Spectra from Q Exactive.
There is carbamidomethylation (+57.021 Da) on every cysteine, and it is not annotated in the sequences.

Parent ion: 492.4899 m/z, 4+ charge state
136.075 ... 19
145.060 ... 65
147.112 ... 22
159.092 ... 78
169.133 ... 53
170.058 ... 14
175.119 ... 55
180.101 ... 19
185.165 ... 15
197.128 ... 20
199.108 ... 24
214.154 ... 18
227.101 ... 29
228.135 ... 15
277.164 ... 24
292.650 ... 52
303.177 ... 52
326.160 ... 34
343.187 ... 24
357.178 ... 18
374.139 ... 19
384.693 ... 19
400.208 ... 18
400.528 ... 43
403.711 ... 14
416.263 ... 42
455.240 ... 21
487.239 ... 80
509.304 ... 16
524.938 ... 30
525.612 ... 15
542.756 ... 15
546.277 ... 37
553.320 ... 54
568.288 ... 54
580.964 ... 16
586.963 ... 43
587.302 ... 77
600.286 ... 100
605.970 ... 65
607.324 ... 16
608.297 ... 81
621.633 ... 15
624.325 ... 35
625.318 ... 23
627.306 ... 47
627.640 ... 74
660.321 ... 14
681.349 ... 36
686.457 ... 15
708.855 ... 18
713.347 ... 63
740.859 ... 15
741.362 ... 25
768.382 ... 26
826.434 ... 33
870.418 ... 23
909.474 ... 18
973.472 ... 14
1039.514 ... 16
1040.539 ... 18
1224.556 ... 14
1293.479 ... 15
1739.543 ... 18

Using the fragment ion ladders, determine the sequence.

At charge 4+, a precursor m/z of 492.4899 gives a neutral mass of 1965.930 Da.

With water plus a proton (19.018) as the starting point, the y ladder from the C-terminus reads:
y1 175.119: +156.101 = R
y2 303.177: +128.058 = Q
y3 416.263: +113.086 = L/I
y4 553.320: +137.057 = H
y5 713.347: +160.027 = C(+57.02)
y6 826.434: +113.087 = L/I
y7 973.472: +147.038 = M(+15.99)
Interval from the last y ion to the full peptide (MH+): 993.47 = a gap, left open

Here is the b series, read from the N-terminus and starting from a proton (1.007):
b2 145.060: +144.053 = tentatively G + S, order unknown
b4 487.239: +342.179 = tentatively R + W, order unknown
b6 681.349: +194.110 = tentatively P + P
b7 768.382: +87.033 = S

b 768.382 plus y 973.472 differs from the neutral mass plus two protons by 226.09 = tentatively E + P, order unknown

Result: <144.053><342.179><194.110>S<226.09>M[+15.9949]LCHLQR, incomplete where a mass is shown. I and L are not distinguished.

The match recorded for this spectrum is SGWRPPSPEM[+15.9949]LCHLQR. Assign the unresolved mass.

144.053 = SG (calculated 144.053)
342.179 = WR (calculated 342.180)
194.110 = PP (calculated 194.106)
226.09 = PE (calculated 226.095)
Peptide mass: 1965.930 Da (calculated).

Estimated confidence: 0.99
Peaks accounted for:
mz,ion
175.119,y1
303.177,y2
416.263,y3
553.320,y4
277.164,y4^2
713.347,y5
357.178,y5^2
826.434,y6
973.472,y7
600.286,y9^2
400.528,y9^3
740.859,y12^2
546.277,y13^3
608.297,y14^3
627.306,y15^3
145.060,b2
487.239,b4
292.650,b5^2
681.349,b6
768.382,b7
384.693,b7^2
909.474,y7-CH4SO
542.756,y8-H2O^2
568.288,y9-CH4SO^2
708.855,y12-CH4SO^2
199.108,internal PE-CO
227.101,internal PE
343.187,internal WR
374.139,internal PEM[+15.9949]
400.208,internal GWR
159.092,Imm-W
627.640,y15^3 13C
741.362,y12^2 13C